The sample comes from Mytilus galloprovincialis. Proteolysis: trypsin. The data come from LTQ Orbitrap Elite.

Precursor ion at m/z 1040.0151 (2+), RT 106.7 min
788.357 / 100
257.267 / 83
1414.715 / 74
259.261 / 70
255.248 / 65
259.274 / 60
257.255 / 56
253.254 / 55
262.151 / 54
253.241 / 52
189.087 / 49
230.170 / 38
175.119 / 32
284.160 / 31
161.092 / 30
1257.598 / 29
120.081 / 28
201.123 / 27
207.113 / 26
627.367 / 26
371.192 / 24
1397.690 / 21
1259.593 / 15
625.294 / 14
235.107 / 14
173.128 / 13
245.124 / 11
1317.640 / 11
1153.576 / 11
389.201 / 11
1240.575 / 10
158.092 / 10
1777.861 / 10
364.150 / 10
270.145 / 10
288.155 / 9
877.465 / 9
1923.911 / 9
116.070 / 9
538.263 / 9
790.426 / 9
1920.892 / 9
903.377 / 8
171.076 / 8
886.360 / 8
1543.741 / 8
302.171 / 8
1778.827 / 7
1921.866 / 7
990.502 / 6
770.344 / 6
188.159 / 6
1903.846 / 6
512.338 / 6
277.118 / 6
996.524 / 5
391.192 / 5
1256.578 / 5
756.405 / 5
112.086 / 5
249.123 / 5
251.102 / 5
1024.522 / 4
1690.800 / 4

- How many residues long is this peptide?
  16 amino acid residues.

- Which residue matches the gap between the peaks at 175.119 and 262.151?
  Peak-to-peak difference 87.032; matches serine (S), residue mass 87.032.

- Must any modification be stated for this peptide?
  Yes, it has a TMT 6/10/11-plex tag on K9.

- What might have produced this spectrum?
  TSISFEPGK[TMT6plex]DYSFESR
Est. probability: 99%

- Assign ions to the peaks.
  {"112.086": "immonium R-NH3", "120.081": "immonium F", "158.092": "y1-NH3+", "161.092": "a2+", "171.076": "b2-H2O+", "173.128": "internal SI-CO", "175.119": "y1+", "189.087": "b2+", "201.123": "internal SI", "207.113": "internal SF-CO", "230.170": "cleaved tag", "235.107": "internal SF", "245.124": "y2-NH3+", "249.123": "internal FE-CO", "251.102": "internal YS", "262.151": "y2+", "270.145": "internal SIS-H2O", "277.118": "internal FE", "284.160": "b3-H2O+", "288.155": "internal SIS", "302.171": "b3+", "364.150": "internal SFE", "371.192": "b4-H2O+", "389.201": "b4+", "391.192": "y3+", "512.338": "internal PGK[TMT6plex]", "538.263": "y4+", "625.294": "y5+", "627.367": "internal PGK[TMT6plex]D", "770.344": "y6-H2O+", "788.357": "y6+", "790.426": "internal PGK[TMT6plex]DY", "877.465": "internal PGK[TMT6plex]DYS", "886.360": "y7-NH3+", "903.377": "y7+", "1397.690": "y10-NH3+", "1414.715": "y10+", "1543.741": "y11+", "1777.861": "y13+"}

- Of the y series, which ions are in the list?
  y1, y2, y3, y4, y5, y6, y7, y10, y11 and y13.

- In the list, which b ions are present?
  b2, b3 and b4.